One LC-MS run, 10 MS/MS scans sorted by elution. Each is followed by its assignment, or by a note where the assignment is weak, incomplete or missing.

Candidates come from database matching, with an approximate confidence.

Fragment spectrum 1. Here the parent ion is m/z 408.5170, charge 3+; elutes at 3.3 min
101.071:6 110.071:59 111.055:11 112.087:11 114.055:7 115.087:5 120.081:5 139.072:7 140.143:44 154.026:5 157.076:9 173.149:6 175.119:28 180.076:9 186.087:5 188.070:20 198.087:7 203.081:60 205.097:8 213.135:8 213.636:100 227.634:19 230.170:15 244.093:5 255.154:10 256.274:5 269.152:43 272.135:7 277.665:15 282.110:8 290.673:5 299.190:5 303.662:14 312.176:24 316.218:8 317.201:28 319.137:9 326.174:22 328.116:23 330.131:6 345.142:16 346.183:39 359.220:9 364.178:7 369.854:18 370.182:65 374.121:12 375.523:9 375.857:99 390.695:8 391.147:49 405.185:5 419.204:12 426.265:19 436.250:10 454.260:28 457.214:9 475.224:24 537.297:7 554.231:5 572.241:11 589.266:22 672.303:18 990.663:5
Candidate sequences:
1. [+229.1629]-SHT[+79.9663]NEGNR (confidence 99%)
Precursor error: -0.2 ppm
Annotation:
imm H: 110.071
imm R-NH3: 112.087
y1: 175.119
b2++: 227.634
tag ion: 230.170
NE internal: 244.093
b3-H3PO4++: 269.152
y2-NH3: 272.135
b1: 317.201
b4-H3PO4++: 326.174
y3: 346.183
precursor-H3PO4+++: 375.857
b5-H3PO4++: 390.695
y7-H3PO4++: 405.185
b6-H3PO4++: 419.204
a2: 426.265
b2-H2O: 436.250
b2: 454.260
y4-H2O: 457.214
y4: 475.224
b3-H3PO4: 537.297
y5-NH3: 572.241
y5: 589.266
y6-H3PO4: 672.303

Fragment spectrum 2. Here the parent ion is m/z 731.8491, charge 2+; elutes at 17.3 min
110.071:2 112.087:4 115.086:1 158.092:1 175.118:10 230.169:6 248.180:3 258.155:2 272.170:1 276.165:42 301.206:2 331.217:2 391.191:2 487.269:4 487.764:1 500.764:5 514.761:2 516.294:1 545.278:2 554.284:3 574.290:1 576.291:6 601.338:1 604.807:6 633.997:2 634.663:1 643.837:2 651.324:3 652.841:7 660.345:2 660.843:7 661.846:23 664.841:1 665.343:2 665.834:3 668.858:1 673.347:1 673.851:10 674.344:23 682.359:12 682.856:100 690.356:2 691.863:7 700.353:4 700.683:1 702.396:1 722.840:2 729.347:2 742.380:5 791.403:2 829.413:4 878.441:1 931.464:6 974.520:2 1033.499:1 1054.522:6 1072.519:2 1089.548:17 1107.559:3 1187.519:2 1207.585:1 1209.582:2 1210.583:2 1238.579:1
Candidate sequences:
1. [+229.1629]-AGETRFT[+79.9663]DTR (confidence 50%)
2. [+229.1629]-AGET[+79.9663]RFTDTR (confidence 45%)
The fragments leave the site open.
Annotation, taking the likeliest candidate:
imm R-NH3: 112.087
y1-NH3: 158.092
y1: 175.118
tag ion: 230.169
y2-H2O: 258.155
y2: 276.165
b1: 301.206
y3: 391.191
b3: 487.269
b7-H3PO4++: 487.764
b8-H3PO4++: 545.278
precursor-H3PO4++: 682.856
precursor-H2O++: 722.840
y7-H3PO4: 878.441
b7-H3PO4: 974.520
b8-H3PO4: 1089.548
b8: 1187.519

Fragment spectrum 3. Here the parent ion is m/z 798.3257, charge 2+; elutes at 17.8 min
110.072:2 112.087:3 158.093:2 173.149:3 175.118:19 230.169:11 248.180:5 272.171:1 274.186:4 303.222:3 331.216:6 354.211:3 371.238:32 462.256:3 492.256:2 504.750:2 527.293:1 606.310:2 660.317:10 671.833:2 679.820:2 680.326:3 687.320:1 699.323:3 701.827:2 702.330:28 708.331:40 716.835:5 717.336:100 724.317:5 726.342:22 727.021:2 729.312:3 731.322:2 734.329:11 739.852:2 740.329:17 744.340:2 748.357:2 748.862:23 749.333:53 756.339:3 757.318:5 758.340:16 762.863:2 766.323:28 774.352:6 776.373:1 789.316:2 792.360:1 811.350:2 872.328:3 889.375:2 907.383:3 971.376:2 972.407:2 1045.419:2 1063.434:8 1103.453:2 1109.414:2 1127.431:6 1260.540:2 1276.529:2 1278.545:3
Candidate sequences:
1. [+229.1629]-TMM[+15.9949]DSC[+57.0215]SS[+79.9663]PVR (confidence 85%)
2. [+229.1629]-TMM[+15.9949]DSC[+57.0215]S[+79.9663]SPVR (confidence 10%)
The fragments leave the site open.
Precursor error: -1.6 ppm
Annotation, taking the likeliest candidate:
imm R-NH3: 112.087
y1-NH3: 158.093
y1: 175.118
tag ion: 230.169
y2: 274.186
a1: 303.222
b1: 331.216
y3-NH3: 354.211
y3: 371.238
b2: 462.256
y5-H3PO4: 527.293
b4-CH4SO: 660.317
y6-H3PO4: 687.320
b4: 724.317
precursor-H3PO4++: 749.333
precursor-CH4SO++: 766.323
y7-H3PO4: 774.352
precursor-H2O++: 789.316
b5: 811.350
y7: 872.328
y8-H3PO4: 889.375
b6-CH4SO: 907.383
b6: 971.376
b8-H3PO4: 1127.431

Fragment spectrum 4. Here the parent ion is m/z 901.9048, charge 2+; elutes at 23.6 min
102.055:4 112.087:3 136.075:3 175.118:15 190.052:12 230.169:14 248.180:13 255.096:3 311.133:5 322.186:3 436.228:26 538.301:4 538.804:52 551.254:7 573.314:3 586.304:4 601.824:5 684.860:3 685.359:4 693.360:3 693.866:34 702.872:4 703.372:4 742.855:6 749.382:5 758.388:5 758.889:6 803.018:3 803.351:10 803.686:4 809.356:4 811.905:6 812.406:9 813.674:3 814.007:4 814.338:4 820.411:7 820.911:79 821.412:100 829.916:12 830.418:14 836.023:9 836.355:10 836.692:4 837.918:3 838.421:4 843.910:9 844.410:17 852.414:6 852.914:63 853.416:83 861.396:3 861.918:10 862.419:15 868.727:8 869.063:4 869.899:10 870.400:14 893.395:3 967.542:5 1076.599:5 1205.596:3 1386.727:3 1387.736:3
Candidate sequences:
1. [+42.0106]-M[+15.9949]EPSGS[+79.9663]PAK[+229.1629]DNFR (confidence 99%)
Precursor error: +2.3 ppm
Annotation:
imm E: 102.055
imm R-NH3: 112.087
y1: 175.118
b1: 190.052
tag ion: 230.169
b2-CH4SO: 255.096
y2: 322.186
y3: 436.228
y7++: 538.804
y4: 551.254
y8-H3PO4++: 573.314
y9-H3PO4++: 601.824
y11-H3PO4++: 693.866
y11++: 742.855
y12-H3PO4++: 758.388
y12-H3PO4++ 13C: 758.889
precursor-H3PO4++: 852.914
precursor-H3PO4++ 13C: 853.416
precursor-CH4SO++: 869.899
precursor-CH4SO++ 13C: 870.400
y7: 1076.599
y11-H3PO4: 1386.727
y11-H3PO4 13C: 1387.736

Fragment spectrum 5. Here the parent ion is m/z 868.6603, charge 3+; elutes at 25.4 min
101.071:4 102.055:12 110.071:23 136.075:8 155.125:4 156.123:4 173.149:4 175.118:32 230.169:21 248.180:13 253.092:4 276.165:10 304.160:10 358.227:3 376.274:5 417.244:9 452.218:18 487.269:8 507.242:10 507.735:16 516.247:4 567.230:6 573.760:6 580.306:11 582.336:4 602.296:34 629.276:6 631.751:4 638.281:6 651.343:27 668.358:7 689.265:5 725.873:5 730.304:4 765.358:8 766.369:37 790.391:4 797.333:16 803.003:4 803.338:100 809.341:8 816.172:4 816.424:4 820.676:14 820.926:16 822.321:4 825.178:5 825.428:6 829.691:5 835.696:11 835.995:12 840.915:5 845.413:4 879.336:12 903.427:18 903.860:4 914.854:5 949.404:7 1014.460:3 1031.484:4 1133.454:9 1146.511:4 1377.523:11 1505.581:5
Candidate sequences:
1. [+229.1629]-GAEDYS[+79.9663]DS[+79.9663]DEDQHDAYLER (confidence 99%)
Precursor error: +0.5 ppm
Annotation:
imm Q: 101.071
imm E: 102.055
imm H: 110.071
imm Y: 136.075
y1: 175.118
tag ion: 230.169
HD internal: 253.092
y2: 304.160
b2: 358.227
y3: 417.244
y7++: 452.218
b3: 487.269
y8-H2O++: 507.242
y8-NH3++: 507.735
y8++: 516.247
y9++: 573.760
y4: 580.306
b4: 602.296
y10-H2O++: 629.276
y10++: 638.281
y5: 651.343
y12-H3PO4++: 730.304
b5: 765.358
y6: 766.369
precursor-H3PO4+++: 835.995
y7: 903.427
b7-H3PO4: 949.404
y8-NH3: 1014.460
y8: 1031.484
y9: 1146.511

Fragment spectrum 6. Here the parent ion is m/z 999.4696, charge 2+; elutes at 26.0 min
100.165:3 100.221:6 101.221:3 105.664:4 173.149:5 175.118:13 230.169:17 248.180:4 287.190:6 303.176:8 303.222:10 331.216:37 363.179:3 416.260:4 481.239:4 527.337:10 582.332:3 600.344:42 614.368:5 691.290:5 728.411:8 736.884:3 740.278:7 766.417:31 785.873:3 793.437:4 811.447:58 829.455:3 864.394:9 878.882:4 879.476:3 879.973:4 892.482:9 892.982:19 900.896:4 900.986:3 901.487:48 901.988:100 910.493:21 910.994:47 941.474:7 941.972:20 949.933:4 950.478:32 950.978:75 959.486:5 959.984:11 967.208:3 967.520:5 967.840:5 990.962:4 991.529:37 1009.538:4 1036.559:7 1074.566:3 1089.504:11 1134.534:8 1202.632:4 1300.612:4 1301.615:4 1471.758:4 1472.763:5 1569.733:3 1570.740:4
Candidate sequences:
1. [+229.1629]-TPVSNT[+79.9663]PQPS[+79.9663]PSLQR (confidence 99%)
Precursor error: +1.2 ppm
Annotation:
y1: 175.118
tag ion: 230.169
y2: 303.176
a1: 303.222
b1: 331.216
y3: 416.260
b3: 527.337
y5-H2O: 582.332
y5: 600.344
b4: 614.368
b5: 728.411
y7-H3PO4: 766.417
b6-H3PO4: 811.447
y7: 864.394
precursor-H3PO4++: 950.478
y9-H3PO4: 991.529
b8-H3PO4: 1036.559
y9: 1089.504
b8: 1134.534
b10-H3PO4: 1300.612
b10-H3PO4 13C: 1301.615
y14-H3PO4: 1569.733
y14-H3PO4 13C: 1570.740

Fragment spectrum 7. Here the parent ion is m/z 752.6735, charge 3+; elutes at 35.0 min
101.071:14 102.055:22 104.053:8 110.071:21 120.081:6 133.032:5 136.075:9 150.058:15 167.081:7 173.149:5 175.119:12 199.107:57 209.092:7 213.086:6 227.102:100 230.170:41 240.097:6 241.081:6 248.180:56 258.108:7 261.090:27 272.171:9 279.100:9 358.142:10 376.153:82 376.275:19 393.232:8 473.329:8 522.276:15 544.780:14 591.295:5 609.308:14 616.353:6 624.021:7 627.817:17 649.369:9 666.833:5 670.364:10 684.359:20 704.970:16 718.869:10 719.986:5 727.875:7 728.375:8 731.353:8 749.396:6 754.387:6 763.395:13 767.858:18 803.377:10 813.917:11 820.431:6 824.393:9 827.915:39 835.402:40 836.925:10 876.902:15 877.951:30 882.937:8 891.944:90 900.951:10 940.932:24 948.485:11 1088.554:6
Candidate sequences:
1. [+229.1629]-YESPEPRPS[+79.9663]LSAEQPEM (confidence 98%)
Precursor error: -1.5 ppm
Annotation:
imm Q: 101.071
imm E: 102.055
imm M: 104.053
imm Y: 136.075
y1: 150.058
PE-CO internal: 199.107
PE-H2O internal: 209.092
PE internal: 227.102
tag ion: 230.170
EQ-H2O internal: 240.097
EQ internal: 258.108
y2-H2O: 261.090
y2: 279.100
y3-H2O: 358.142
y3: 376.153
b1: 393.232
b2: 522.276
b7++: 544.780
b3-H2O: 591.295
b3: 609.308
b9-H3PO4++: 627.817
b10-H3PO4++: 684.359
b11-H3PO4++: 727.875
b11-H3PO4++ 13C: 728.375
b12-H3PO4++: 763.395
b11-H2O++: 767.858
b12-H2O++: 803.377
b13-H3PO4++: 827.915
b5: 835.402
b13++: 876.902
b14-H3PO4++: 891.944
b14++: 940.932
b7: 1088.554

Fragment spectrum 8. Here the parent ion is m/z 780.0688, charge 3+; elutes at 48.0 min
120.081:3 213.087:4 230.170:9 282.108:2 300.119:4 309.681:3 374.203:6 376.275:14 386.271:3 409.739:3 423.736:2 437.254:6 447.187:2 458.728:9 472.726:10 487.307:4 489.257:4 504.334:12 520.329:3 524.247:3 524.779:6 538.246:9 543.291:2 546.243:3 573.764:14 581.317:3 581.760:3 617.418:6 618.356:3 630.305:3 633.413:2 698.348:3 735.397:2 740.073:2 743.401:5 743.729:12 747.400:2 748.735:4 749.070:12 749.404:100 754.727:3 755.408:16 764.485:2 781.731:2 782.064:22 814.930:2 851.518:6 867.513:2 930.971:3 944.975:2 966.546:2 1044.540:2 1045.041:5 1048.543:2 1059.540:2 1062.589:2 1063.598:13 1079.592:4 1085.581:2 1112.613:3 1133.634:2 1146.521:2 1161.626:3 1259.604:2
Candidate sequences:
1. [+229.1629]-RYS[+79.9663]EVMALP[+15.9949]DSFIQK[+229.1629] (confidence 99%)
Precursor error: +0.0 ppm
Annotation:
imm F: 120.081
tag ion: 230.170
b3-H3PO4++: 309.681
b4-H3PO4++: 374.203
y1: 376.275
b1: 386.271
b5-H3PO4++: 423.736
b5++: 472.726
y2-NH3: 487.307
b6-H3PO4++: 489.257
y2: 504.334
b7-H3PO4++: 524.779
b6++: 538.246
b7++: 573.764
b8-H3PO4++: 581.317
y3: 617.418
b3-H3PO4: 618.356
b8++: 630.305
y4: 764.485
y5: 851.518
y6: 966.546
b7-H3PO4: 1048.543
y7: 1079.592
b7: 1146.521
b8-H3PO4: 1161.626
b8: 1259.604

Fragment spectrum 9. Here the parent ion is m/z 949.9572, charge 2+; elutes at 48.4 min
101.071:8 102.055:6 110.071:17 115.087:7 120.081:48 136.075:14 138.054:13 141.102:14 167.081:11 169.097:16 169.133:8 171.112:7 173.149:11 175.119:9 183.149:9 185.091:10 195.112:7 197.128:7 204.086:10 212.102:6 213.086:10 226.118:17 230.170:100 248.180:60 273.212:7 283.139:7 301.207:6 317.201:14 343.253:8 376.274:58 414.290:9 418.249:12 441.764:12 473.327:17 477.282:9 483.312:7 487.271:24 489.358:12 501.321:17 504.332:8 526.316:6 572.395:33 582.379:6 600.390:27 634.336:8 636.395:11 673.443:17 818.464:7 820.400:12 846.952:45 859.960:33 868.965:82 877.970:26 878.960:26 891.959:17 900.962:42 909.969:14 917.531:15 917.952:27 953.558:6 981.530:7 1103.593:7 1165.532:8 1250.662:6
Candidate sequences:
1. [+229.1629]-STS[+79.9663]FADVMDM[+15.9949]LK[+229.1629] (confidence 98%)
Precursor error: +1.4 ppm
Annotation:
imm F: 120.081
tag ion: 230.170
b1: 317.201
y1: 376.274
b2: 418.249
b3-H3PO4: 487.271
y2: 489.358
y3-CH4SO: 572.395
b4-H3PO4: 634.336
y3: 636.395
y5-CH4SO: 818.464
b6-H3PO4: 820.400
precursor-H3PO4++: 900.962
y6-CH4SO: 917.531
precursor-CH4SO++: 917.952
y6: 981.530
y8-CH4SO: 1103.593
b9-H3PO4: 1165.532
y9-CH4SO: 1250.662

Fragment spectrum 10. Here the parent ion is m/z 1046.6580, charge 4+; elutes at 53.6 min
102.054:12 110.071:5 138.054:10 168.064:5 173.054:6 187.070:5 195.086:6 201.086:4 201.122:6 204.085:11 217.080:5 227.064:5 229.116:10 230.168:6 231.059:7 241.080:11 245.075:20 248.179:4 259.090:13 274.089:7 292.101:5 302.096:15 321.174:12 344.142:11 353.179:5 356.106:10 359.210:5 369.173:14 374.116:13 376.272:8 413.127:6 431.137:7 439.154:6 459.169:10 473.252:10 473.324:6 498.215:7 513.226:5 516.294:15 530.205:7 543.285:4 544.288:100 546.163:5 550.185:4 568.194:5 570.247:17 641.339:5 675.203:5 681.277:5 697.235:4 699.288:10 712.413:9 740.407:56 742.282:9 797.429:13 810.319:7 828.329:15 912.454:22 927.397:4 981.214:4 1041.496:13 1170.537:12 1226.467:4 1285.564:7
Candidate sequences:
1. [+229.1629]-EGGAPVGDEEDEEADDLDLDDAEEDDS[+79.9663]DVEEGHDEL (confidence 90%)
Precursor error: +2.6 ppm
Annotation:
imm E: 102.054
imm H: 110.071
GD internal: 173.054
AD internal: 187.070
GH internal: 195.086
EA internal: 201.086
DL-CO internal: 201.122
DE-CO internal: 217.080
DE-H2O internal: 227.064
DL internal: 229.116
tag ion: 230.168
DD internal: 231.059
EE-H2O internal: 241.080
DE internal: 245.075
EE internal: 259.090
GDE internal: 302.096
DDL internal: 344.142
DEE-H2O internal: 356.106
b1: 359.210
PVGD internal: 369.173
DEE internal: 374.116
GDEE internal: 431.137
EGHD internal: 439.154
DDLD internal: 459.169
b3: 473.252
PVGDE internal: 498.215
y4: 513.226
a4: 516.294
b4: 544.288
y5: 570.247
b5: 641.339
y6-H2O: 681.277
y6: 699.288
a6: 712.413
b6: 740.407
b7: 797.429
y7-H2O: 810.319
y7: 828.329
b8: 912.454
y8: 927.397
b9: 1041.496
b10: 1170.537
y11-H3PO4: 1226.467
b11: 1285.564

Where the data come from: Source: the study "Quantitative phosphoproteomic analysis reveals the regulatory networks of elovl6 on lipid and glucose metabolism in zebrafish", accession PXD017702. The sample originates from Danio rerio. Experimental condition: material: liver; extract: IMAC phosphopeptide enrichment; tmt mix: wild type and elovl6 knockout livers. Enzyme: trypsin. Instrument used: Q Exactive Plus. Fragmentation used: HCD.